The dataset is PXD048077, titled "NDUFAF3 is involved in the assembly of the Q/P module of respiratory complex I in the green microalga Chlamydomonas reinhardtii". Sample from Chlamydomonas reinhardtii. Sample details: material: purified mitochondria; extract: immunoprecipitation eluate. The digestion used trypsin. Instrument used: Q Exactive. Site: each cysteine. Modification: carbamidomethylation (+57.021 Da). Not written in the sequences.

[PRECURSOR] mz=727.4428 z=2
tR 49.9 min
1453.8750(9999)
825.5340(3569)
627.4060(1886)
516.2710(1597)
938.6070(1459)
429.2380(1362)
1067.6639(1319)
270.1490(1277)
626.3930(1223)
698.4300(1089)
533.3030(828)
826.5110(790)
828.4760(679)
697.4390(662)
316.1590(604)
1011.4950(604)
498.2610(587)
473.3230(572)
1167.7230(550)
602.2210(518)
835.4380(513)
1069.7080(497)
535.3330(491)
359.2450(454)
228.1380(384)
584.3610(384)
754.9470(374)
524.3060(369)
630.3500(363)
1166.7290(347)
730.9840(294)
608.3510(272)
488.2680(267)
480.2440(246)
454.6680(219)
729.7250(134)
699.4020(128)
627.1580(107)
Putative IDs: {"SSLVEIKAPGIIAR": 0.99}
Elemental formula: C65H116N18O19
Precursor error: +3.2 ppm
Share of listed intensity explained: 66%
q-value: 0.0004
Species: Chlamydomonas reinhardtii
Neutral mass: 1452.871 Da
Order taken from the database: S1-L3, P9-I11, I12-R14
Matched peaks: 270.15 [b3-H2O], 359.25 [y3], 429.24 [internal-SLVE], 498.26 [b5-H2O], 516.27 [b5], 626.39 [y6], 697.44 [y7], 825.53 [y8], 828.48 [b8], 938.61 [y9], 1067.66 [y10], 1166.73 [y11], 1453.88 [precursor]